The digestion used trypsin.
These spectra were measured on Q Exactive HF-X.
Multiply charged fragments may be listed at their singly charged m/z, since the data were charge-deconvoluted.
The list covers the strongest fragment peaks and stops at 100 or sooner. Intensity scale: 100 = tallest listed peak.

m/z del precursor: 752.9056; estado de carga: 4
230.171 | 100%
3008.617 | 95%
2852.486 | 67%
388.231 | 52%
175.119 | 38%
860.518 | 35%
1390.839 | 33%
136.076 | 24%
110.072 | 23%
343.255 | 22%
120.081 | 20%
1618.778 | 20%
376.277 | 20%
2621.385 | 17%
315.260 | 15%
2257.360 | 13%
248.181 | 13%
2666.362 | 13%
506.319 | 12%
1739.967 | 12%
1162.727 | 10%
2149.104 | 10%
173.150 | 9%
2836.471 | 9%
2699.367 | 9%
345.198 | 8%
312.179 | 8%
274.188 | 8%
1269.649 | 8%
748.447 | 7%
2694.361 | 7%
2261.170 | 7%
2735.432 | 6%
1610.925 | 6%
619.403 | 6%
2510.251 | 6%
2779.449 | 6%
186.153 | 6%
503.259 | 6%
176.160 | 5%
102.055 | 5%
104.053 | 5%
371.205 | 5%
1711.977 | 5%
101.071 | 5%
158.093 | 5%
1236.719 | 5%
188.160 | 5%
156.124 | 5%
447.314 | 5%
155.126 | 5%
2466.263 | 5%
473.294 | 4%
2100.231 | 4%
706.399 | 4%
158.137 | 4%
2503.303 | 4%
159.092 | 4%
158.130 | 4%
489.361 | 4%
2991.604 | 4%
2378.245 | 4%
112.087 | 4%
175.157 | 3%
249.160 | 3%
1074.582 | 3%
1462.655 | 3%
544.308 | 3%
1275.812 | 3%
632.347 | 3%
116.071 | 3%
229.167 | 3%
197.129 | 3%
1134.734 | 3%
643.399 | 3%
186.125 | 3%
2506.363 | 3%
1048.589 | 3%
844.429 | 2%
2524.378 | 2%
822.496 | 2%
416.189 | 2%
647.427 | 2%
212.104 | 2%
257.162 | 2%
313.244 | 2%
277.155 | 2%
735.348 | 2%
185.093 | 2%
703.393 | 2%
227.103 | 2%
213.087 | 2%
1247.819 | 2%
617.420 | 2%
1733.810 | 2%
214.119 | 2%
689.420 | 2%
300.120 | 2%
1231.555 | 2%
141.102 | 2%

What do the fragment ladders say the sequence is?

A neutral mass of 3007.593 Da follows from the precursor at m/z 752.9056 with charge 4+.

The y ladder begins at 19.018 (water plus a proton) and is read from the C-terminus:
y1 175.119: +156.101 = R
y2 274.188: +99.069 = V
y3 388.231: +114.043 = N
y4 503.259: +115.028 = a mass that would fit D
y5 860.518: +357.259 = K(+229.16)
y? 1269.649: +409.131 = an unassigned stretch
y? 1618.778: +349.129 = a gap that could be W + Y
y? 1733.810: +115.032 = D
y? 2261.170: +527.360 = an unassigned stretch
y? 2503.303: +242.133 = a gap that could be E + L/I
y? 2666.362: +163.059 = Y
MH+ minus the last y ion: 342.24 = L/I with the terminal +229.16

b ladder (N-terminus first), start = proton (1.007):
b1 343.255: +342.248 = L/I with the terminal +229.16
b2 506.319: +163.064 = Y
b3 619.403: +113.084 = L/I
b4 748.447: +129.044 = E
b6 1162.727: +414.280 = a gap that could be G + K(+229.16)
b7 1275.812: +113.085 = L/I
b8 1390.839: +115.027 = D
b10 1610.925: +220.086 = a gap that could be G + Y
b11 1739.967: +129.042 = E
b? 2149.104: +409.137 = an unassigned stretch
b? 2506.363: +357.259 = K(+229.16)
b? 2621.385: +115.022 = a mass that would fit D
b? 2735.432: +114.047 = N
Remainder from the last b ion to MH+ minus water: 255.16 = a gap that could be R + V

These steps get as far as (tmt)-LYLE(414.280 Da)LD(220.086 Da)E(409.137 Da)K(tmt)(115.022 Da)NVR, leaving the gaps open. Leu and Ile weigh the same, so both are written L.

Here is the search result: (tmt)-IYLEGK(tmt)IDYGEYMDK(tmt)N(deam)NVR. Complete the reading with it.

GK(tmt) weighs 414.279, for the gap of 414.280.
YG weighs 220.085, for the gap of 220.086.
YMD weighs 409.131, for the gap of 409.137.
N(deam) weighs 115.027, for the gap of 115.022.
Total: 3007.593 Da calculated, 3007.593 Da from the precursor.

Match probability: 0.99
Peak annotations:
102.055 E immonium
104.053 M immonium
112.087 R-NH3 immonium
136.076 Y immonium
158.093 y1-NH3
175.119 y1
186.125 NV-CO internal
214.119 NV internal
230.171 whole tag
249.160 YL-CO internal
257.162 y2-NH3
274.188 y2
277.155 YL internal
315.260 a1
343.255 b1
371.205 y3-NH3
388.231 y3
473.294 DK(tmt) internal
503.259 y4
506.319 b2
619.403 b3
643.399 GK(tmt)ID internal
748.447 b4
860.518 y5
1134.734 a6
1162.727 b6
1247.819 a7
1269.649 y8
1275.812 b7
1390.839 b8
1610.925 b10
1618.778 y11
1711.977 a11
1733.810 y12
1739.967 b11
2149.104 b14
2261.170 y15
2503.303 y17
2506.363 b15
2621.385 b16
2666.362 y18
2735.432 b17
3008.617 parent